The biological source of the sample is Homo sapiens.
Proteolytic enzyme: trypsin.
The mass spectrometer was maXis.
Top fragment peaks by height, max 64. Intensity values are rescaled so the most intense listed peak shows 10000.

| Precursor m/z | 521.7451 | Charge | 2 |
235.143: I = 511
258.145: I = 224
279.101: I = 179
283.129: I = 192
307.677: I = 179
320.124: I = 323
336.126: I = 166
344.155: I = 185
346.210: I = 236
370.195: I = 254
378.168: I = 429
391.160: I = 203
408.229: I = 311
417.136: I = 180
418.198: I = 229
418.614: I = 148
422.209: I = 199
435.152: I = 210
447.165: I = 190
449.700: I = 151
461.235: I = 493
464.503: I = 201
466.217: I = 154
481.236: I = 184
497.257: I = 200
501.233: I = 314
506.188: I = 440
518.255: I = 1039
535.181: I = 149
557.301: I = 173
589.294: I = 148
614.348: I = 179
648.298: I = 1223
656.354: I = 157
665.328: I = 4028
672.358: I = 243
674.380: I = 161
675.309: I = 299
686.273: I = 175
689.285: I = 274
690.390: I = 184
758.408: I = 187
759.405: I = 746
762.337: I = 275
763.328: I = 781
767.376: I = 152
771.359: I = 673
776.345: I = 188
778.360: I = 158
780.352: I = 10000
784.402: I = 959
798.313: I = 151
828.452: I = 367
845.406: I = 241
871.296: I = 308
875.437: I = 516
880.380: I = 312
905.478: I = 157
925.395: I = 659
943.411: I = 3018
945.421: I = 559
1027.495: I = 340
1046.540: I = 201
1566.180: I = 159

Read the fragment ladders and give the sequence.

The precursor has m/z 521.7451 and charge 2+, which gives a neutral mass of 1041.476 Da.

y series, reading in from the C-terminus, initial value water plus a proton (19.018):
y? 346.210: +327.192 = residues not identified by this step
y? 461.235: +115.025 = D
y? 518.255: +57.020 = G
y? 665.328: +147.073 = F
y? 780.352: +115.024 = D
y? 943.411: +163.059 = Y
Beyond the last y ion, up to the whole peptide (MH+): 99.07 = V

These steps get as far as VYDFGD<gap 327.192>, leaving the gaps open.

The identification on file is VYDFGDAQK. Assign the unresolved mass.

- AQK: calculated 327.191, observed 327.192
Its calculated mass is 1041.477 Da, and the precursor gives 1041.476.

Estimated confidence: near certain
Peak labels:
mz,ion
346.210,y3+
461.235,y4+
518.255,y5+
665.328,y6+
780.352,y7+
943.411,y8+
378.168,b3+
258.145,y2-NH3+
501.233,y5-NH3+
648.298,y6-NH3+
762.337,y7-H2O+
763.328,y7-NH3+
925.395,y8-H2O+
235.143,a2+
320.124,internal-DFG
391.160,internal-FGDA
435.152,internal-DFGD